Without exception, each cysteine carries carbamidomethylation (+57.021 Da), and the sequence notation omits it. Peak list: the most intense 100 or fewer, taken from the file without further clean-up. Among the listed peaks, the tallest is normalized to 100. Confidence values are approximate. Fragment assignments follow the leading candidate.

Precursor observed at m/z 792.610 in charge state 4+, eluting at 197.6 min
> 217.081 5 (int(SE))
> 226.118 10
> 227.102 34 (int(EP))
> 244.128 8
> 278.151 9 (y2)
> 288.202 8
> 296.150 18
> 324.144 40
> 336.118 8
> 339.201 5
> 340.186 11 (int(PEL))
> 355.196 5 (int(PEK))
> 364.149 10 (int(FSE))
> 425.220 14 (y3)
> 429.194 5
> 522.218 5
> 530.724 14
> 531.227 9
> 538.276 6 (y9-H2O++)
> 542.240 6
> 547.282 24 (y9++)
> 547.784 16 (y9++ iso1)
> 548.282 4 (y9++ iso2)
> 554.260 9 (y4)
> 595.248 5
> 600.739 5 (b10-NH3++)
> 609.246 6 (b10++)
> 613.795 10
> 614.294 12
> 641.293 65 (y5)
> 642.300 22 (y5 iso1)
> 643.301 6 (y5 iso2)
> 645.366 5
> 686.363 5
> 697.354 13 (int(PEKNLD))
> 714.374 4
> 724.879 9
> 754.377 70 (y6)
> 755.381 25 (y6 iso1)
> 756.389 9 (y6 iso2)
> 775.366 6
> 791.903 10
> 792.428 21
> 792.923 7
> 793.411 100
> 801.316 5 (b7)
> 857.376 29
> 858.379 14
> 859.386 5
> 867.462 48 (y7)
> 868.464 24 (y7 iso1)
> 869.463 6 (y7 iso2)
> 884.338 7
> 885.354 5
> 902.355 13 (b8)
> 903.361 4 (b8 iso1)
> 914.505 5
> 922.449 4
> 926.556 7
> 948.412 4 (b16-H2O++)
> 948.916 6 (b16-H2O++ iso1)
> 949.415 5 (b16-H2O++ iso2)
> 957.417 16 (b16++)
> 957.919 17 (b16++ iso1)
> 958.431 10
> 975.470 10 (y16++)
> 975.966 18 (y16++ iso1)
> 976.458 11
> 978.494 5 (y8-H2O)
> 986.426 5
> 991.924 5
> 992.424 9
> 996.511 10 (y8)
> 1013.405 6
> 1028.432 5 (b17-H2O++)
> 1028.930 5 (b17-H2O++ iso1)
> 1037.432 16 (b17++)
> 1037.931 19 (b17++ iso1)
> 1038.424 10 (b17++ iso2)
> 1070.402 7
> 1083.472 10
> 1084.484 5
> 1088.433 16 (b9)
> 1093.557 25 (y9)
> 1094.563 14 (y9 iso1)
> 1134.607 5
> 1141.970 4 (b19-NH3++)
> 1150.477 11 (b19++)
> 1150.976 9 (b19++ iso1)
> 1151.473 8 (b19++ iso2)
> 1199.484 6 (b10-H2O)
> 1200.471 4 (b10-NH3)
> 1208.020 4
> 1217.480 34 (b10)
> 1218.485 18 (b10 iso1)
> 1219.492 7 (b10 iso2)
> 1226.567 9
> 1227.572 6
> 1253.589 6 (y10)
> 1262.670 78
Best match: GFSEEHNTWEPEKNLDCPELISEFMK isolated at M+1 (0.90)
PTMs: only the fixed ones | Elemental formula: C139H204N34O47S2 | Calculated monoisotopic mass: 3165.4060 Da | Intensity explained: 57% | Backbone bonds with an ion: 13 of 25 | From protein: Chromobox protein homolog 5 (CBX5, P45973) | Taxon: Homo sapiens | Precursor neutral mass: 3166.411 Da (M+1 peak) | Stretches of unproven order: G1-N7, P11-D16, M25-K26

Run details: organism=Homo sapiens. Sample conditions: material: glioblastoma cell line cells. Ion dissociation was performed by HCD.